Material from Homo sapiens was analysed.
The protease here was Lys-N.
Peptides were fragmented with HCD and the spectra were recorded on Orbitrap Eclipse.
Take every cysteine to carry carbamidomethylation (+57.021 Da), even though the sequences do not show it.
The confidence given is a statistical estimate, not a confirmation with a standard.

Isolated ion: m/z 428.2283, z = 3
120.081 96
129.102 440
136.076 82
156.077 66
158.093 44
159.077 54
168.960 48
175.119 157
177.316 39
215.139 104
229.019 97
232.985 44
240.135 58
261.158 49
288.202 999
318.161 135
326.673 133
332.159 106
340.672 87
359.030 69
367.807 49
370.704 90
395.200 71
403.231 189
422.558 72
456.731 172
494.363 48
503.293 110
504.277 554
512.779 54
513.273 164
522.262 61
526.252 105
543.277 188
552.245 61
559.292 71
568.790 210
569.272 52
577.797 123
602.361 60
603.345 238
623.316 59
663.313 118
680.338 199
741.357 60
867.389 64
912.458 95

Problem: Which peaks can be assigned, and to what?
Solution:
y1	175.119
y2	288.202
y3	403.231
y4	504.277
y5	603.345
y6 2+	370.704
y8	912.458
y8 2+	456.731
y9 2+	513.273
y10 2+	577.797
b5	543.277
b6	680.338
b6 2+	340.672
y1-NH3	158.093
y10-H2O 2+	568.790
b2-H2O	240.135
b5-NH3	526.252
b6-NH3	663.313
b6-NH3 2+	332.159
parent-NH3 3+	422.558

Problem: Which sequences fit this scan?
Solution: KELGDHVTN(+0.98)LR, probability 0.99

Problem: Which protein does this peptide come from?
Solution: Ferritin heavy chain (FTH1, P02794), residues 147 to 157.

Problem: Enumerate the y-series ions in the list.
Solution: y1, y2, y3, y4, y5, y6, y8, y9 and y10.

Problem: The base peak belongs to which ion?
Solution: The peak at m/z 288.202 is assigned to y2, which represents the last 2 residues (LR), charge 1+.

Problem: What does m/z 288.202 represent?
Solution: Peak m/z 288.202 -> y2: the last 2 residues (LR), charge 1+.